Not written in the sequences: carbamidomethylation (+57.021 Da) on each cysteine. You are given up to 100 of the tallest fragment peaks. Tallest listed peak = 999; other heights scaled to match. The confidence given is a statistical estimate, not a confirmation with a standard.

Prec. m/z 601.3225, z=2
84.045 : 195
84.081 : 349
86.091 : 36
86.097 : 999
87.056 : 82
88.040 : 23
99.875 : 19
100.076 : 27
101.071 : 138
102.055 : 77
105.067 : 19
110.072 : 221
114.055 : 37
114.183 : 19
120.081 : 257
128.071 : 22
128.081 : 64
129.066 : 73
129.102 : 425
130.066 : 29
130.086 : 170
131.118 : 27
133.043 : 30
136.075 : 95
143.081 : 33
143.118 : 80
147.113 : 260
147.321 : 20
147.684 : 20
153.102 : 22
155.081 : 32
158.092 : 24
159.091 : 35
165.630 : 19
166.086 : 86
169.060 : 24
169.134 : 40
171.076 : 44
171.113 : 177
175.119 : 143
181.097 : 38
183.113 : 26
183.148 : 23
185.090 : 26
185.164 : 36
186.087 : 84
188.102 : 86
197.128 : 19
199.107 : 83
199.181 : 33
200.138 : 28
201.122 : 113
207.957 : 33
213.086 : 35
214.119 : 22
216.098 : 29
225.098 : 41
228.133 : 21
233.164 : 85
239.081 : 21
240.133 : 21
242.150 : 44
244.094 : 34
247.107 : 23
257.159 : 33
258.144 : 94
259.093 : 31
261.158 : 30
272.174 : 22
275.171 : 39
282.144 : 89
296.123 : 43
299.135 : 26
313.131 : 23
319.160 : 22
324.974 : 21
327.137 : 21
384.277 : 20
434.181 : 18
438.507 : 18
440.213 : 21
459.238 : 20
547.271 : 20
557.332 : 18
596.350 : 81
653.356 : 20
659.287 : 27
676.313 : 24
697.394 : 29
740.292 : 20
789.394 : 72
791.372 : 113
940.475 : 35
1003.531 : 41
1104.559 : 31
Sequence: PTTIIELDGDK
Match confidence: almost certain
Alternatives: none
Modifications: none; Formula: C52H88N12O20; Calculated monoisotopic mass: 1200.6238 Da; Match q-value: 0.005; Neutral mass: 1200.630 Da; Residues whose order the peaks leave open: T3-I4, G9-D10
Fragment matches:
mz,ion
147.113,y1
319.160,y3
434.181,y4
547.271,y5
676.313,y6
789.394,y7
1003.531,y9
1104.559,y10
199.107,b2
129.102,y1-H2O
130.086,y1-NH3
659.287,y6-NH3
181.097,b2-H2O
282.144,b3-H2O
171.113,a2
84.045,immonium E-H2O
84.081,immonium K-NH3
86.097,immonium L/I
88.040,immonium D
102.055,immonium E

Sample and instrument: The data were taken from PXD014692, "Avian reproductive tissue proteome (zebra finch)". Taxon: Taeniopygia guttata. The sample: run type: fraction series; extract: RIPA buffer protein extract, SDS-PAGE in-gel tryptic digest. Enzymatic digestion was performed using trypsin. Recorded with HCD fragmentation (instrument: Q Exactive).